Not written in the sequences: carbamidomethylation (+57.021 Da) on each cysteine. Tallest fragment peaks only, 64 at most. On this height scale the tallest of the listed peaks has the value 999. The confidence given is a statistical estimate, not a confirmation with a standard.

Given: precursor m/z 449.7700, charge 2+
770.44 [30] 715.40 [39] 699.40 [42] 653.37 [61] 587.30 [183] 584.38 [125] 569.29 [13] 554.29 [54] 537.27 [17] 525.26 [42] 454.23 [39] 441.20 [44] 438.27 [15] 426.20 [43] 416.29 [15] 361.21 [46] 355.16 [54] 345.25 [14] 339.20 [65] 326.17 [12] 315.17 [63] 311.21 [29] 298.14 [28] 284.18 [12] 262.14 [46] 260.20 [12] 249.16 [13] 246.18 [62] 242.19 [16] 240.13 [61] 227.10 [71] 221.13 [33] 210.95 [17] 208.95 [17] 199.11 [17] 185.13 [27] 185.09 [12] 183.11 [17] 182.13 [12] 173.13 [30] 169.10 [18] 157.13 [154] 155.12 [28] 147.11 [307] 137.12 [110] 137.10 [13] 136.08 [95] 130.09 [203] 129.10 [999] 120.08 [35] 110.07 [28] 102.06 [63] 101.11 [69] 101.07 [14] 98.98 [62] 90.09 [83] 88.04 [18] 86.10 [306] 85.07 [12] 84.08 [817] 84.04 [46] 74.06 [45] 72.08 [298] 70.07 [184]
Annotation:
ion	m/z
y1	147.11
y2	246.18
y3	345.25
y4	416.29
y6	584.38
y7	699.40
y8	770.44
b3	315.17
b6	554.29
b7	653.37
y1-18	129.10
y1-17	130.09
y6-17(2+)	284.18
b2-18	182.13
b2-17	183.11
b3-17	298.14
b6-17	537.27
a1	101.11
internal PAA	240.13
internal PAAV	339.20
internal ADPA	355.16
internal PAAVV	438.27
imm(P)	70.07
imm(V)	72.08
imm(K-17)	84.08
imm(D)	88.04
Candidate peptides:
#1 KADPAAVVK, 99%
Modifications: none; Chemical formula: C40H71N11O12; Precursor mass error: -3.2 ppm; Intensity explained: 66%; Protein: Actin filament-associated protein 1 (AFAP1, Q8N556); Protein's organism: Homo sapiens; Observed mass: 897.525 Da; Stretches of unproven order: P4-A5

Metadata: Taxonomy: Homo sapiens. Proteins were proteolysed with trypsin. Acquired with HCD fragmentation.